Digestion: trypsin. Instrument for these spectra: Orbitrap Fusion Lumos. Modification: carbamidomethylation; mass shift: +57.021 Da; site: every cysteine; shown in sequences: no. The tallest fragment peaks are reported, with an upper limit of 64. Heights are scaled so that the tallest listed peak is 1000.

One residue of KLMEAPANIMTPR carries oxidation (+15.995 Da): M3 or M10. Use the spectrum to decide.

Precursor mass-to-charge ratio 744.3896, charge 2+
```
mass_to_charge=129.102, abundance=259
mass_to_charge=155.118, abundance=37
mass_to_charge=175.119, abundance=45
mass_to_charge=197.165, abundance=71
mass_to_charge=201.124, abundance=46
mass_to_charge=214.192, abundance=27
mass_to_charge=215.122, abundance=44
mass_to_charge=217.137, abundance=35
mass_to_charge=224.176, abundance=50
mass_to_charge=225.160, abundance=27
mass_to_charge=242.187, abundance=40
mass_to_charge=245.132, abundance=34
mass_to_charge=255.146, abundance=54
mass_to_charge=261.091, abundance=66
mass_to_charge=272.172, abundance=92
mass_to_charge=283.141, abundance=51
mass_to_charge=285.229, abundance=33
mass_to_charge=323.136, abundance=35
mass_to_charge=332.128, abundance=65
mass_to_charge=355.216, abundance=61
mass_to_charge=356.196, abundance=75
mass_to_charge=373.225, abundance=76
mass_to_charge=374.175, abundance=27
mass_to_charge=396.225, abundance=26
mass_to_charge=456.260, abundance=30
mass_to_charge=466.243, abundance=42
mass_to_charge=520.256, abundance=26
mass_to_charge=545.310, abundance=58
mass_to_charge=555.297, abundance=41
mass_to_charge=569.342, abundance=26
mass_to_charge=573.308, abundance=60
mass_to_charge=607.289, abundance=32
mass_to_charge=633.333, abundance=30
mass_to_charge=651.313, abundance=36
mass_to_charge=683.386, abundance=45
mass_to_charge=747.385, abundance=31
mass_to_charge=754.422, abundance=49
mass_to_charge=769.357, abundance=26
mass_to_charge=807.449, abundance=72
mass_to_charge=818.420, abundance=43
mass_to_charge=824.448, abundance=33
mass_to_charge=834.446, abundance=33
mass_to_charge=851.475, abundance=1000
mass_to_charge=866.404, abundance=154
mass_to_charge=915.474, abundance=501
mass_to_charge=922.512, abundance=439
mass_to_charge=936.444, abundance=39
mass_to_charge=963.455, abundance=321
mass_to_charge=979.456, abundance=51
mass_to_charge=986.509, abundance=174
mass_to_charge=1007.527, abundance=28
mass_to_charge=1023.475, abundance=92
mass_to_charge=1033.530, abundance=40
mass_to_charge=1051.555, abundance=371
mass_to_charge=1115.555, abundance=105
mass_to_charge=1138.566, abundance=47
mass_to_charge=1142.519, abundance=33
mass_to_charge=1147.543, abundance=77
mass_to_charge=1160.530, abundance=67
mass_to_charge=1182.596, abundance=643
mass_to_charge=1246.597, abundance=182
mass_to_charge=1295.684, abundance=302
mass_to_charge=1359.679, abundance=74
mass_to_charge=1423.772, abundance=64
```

The site that agrees with b5 at 573.308, y8 at 915.474 and y9 at 986.509 is M10 and not M3. Modification site M10, peptide KLMEAPANIM[Oxidation]TPR.

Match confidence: high, 99%
Labelled peaks:
ion	m/z
y1	175.119
y2	272.172
y4	520.256
y6	747.385
y7	818.420
y8	915.474
y9	986.509
y11	1246.597
y12	1359.679
b2	242.187
b3	373.225
b5	573.308
b10	1115.555
y2-NH3	255.146
y4-CH4SO	456.260
y5-CH4SO	569.342
y6-CH4SO	683.386
y7-CH4SO	754.422
y8-CH4SO	851.475
y9-CH4SO	922.512
y10-CH4SO	1051.555
y11-CH4SO	1182.596
y12-CH4SO	1295.684
b2-H2O	224.176
b2-NH3	225.160
b3-H2O	355.216
b5-H2O	555.297
a2	214.192
a5	545.310
int PAN	283.141
int MEA	332.128
int LME	374.175
int PANI	396.225